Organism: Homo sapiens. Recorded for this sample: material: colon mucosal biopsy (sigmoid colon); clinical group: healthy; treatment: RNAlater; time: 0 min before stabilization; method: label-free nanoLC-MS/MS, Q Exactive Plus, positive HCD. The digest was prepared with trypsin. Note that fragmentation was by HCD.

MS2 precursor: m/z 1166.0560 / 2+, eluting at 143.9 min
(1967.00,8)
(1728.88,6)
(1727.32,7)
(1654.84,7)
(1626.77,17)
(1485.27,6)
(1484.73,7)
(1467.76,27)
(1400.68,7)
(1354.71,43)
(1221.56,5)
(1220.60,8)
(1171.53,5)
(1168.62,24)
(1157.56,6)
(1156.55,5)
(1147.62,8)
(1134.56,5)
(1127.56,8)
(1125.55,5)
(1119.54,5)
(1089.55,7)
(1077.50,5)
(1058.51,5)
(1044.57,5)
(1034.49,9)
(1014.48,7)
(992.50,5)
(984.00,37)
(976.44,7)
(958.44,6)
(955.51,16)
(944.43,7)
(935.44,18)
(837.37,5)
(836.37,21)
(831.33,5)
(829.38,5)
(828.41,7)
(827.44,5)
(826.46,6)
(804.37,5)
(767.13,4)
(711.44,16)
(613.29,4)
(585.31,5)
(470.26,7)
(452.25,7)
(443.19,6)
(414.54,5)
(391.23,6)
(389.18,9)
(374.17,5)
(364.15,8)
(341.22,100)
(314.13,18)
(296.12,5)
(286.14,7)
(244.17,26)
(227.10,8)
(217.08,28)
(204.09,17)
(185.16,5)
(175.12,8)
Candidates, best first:
- SEFPESWLWNVEDLKEPPK as its M+1 isotope, probability 0.90
PTMs: none
Elemental formula: C109H156N24O33
Calculated monoisotopic mass: 2329.1267 Da
Bonds covered: 12 of 18
Protein match: Complement C3 (C3, P01024)
Position in protein: 765-783
Organism: Homo sapiens
Measured neutral mass: 2330.097 Da (M+1 peak)
Peaks accounted for: b2 217.08; internal-PE 227.10; y2 244.17; internal-PES-18 296.12; internal-PES 314.13; y3 341.22; b3 364.15; internal-EFP 374.17; b4-18 443.19; y4-18 452.25; y4 470.26; internal-PESWL 613.29; y6 711.44; y7 826.46; y13(2+) 827.44; y8 955.51; b8-18 958.44; b8 976.44; y16(2+) 984.00; prec-18(2+) 1156.55; y10 1168.62; y11 1354.71; y12 1467.76; y16 1967.00